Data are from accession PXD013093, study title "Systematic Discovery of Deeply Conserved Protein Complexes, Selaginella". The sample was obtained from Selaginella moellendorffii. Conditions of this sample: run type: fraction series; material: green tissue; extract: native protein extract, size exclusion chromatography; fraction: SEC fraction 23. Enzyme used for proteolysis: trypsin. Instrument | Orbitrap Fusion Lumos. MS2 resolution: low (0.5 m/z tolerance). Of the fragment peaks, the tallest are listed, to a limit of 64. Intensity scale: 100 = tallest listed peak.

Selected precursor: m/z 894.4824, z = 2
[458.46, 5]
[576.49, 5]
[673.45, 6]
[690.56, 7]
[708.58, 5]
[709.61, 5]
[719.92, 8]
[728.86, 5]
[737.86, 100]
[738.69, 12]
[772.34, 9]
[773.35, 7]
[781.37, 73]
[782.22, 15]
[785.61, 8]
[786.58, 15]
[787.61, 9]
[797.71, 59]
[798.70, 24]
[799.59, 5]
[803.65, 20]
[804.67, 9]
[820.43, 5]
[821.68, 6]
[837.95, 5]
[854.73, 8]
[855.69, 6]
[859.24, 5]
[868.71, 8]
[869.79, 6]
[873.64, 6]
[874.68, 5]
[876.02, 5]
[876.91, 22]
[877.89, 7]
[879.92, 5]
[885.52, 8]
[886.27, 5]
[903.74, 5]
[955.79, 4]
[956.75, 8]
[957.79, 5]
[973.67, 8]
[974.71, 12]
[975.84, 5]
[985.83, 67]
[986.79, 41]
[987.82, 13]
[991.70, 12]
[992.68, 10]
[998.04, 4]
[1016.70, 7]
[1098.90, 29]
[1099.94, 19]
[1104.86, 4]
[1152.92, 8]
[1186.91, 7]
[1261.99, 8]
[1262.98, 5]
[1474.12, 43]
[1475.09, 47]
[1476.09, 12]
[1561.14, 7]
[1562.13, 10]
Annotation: y4 458.46, b6-NH3 673.45, b6 690.56, y13++ 737.86, y14-H2O++ 772.34, y14++ 781.37, b7-H2O 785.61, b7-NH3 786.58, b7-NH3 isotope 787.61, y7 797.71, y7 isotope 798.70, b7 803.65, b7 isotope 804.67, b8-NH3 873.64, b9-H2O 973.67, b9-NH3 974.71, b9-NH3 isotope 975.84, y9 985.83, y9 isotope 986.79, b9 991.70, y10 1098.90, y10 isotope 1099.94, y11 1261.99, y11 isotope 1262.98, y13 1474.12, y13 isotope 1475.09, y14 1561.14
Putative peptide: NLSPDYISTPELGLLR [0.99]
Chemical formula: C80H130N20O26 | Calculated monoisotopic mass: 1786.9465 Da | Cleavages seen: 7 of 15 | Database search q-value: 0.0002 | Organism: Selaginella moellendorffii